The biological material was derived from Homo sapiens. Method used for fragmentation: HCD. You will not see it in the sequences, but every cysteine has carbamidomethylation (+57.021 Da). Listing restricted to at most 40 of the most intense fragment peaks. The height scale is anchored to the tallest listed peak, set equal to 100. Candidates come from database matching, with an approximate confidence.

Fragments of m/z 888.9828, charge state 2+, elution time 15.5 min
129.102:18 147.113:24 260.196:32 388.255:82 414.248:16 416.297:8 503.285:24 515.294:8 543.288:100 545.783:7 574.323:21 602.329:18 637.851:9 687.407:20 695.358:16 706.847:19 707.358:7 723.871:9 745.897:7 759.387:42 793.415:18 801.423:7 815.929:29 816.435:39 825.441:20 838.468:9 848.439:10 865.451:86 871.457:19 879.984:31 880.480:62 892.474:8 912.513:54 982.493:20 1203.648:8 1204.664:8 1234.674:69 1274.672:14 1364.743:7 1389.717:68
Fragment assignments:
y1 +K: 147.113
y2 +L: 260.196
y4 +GA: 388.255
y5 +N[Deamidated]: 503.285
y6 +A: 574.323
y7 +L: 687.407
y9 +PQ: 912.513
y12 +PPQ: 1234.674
b3 +RKE: 414.248
b4 +E: 543.288
b7 +PPQ: 865.451
b9²⁺ +PQ: 545.783
b10 +L: 1203.648
b10²⁺: 602.329
b11 +A: 1274.672
b11²⁺: 637.851
b12 +N[Deamidated]: 1389.717
b12²⁺: 695.358
b13²⁺ +G: 723.871
b14²⁺ +A: 759.387
b15²⁺ +L: 815.929
y1-H2O: 129.102
b7-NH3: 848.439
a4: 515.294
precursor-H2O²⁺: 879.984
precursor-NH3²⁺: 880.480
b15²⁺+i: 816.435
Candidate sequences:
- RKEEPPQPQLAN[Deamidated]GALK | firm, 99%
Modifications: deamidation on N12; Chemical formula: C77H129N23O25; Monoisotopic mass: 1775.9530 Da; Error: -1.1 ppm; Bond coverage: 10 of 15; Source protein: GEL complex subunit OPTI (RAB5IF, Q9BUV8); Protein's organism: Homo sapiens